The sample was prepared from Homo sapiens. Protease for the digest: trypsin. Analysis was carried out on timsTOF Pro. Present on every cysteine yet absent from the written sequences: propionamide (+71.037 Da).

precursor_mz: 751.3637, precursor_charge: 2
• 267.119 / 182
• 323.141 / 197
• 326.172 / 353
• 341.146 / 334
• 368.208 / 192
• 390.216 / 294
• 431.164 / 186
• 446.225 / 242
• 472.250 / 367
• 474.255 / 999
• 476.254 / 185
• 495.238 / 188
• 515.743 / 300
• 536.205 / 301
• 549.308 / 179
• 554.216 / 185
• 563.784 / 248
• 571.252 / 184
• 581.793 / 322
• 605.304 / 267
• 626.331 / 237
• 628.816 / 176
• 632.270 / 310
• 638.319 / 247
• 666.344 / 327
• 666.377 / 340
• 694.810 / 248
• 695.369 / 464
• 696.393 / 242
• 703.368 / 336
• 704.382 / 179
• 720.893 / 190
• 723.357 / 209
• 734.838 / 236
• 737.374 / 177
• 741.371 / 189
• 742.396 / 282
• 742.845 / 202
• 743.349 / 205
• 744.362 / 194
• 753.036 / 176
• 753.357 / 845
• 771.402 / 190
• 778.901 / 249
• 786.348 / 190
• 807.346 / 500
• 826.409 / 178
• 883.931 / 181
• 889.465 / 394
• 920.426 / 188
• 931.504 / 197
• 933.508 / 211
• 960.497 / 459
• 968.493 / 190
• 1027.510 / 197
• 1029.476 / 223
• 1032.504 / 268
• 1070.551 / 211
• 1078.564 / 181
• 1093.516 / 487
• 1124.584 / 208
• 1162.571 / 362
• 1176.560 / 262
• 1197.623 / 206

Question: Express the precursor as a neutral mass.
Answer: The value is 1500.713 Da, the product of (m/z − 1.00728) and 2.

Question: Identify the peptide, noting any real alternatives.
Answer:
#1 PEVQQIMSDPAMR, 98%

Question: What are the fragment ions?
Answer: b3 = 326.172, y4 = 474.255, y9-H2O++ = 515.743, y11++ = 638.319, b6 = 695.369, parent-NH3++ = 742.845, parent-NH3++ 13C = 743.349, y7 = 807.346, b7 = 826.409, y8 = 920.426, y10 = 1176.560

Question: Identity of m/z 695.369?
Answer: m/z 695.369 corresponds to b6, i.e. the first 6 residues (PEVQQI), charge 1+.

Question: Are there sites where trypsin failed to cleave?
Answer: The peptide contains none.

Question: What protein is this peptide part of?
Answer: Stress-induced-phosphoprotein 1 (STIP1, P31948), residues 493 to 505.

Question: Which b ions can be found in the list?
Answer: b3, b6 and b7.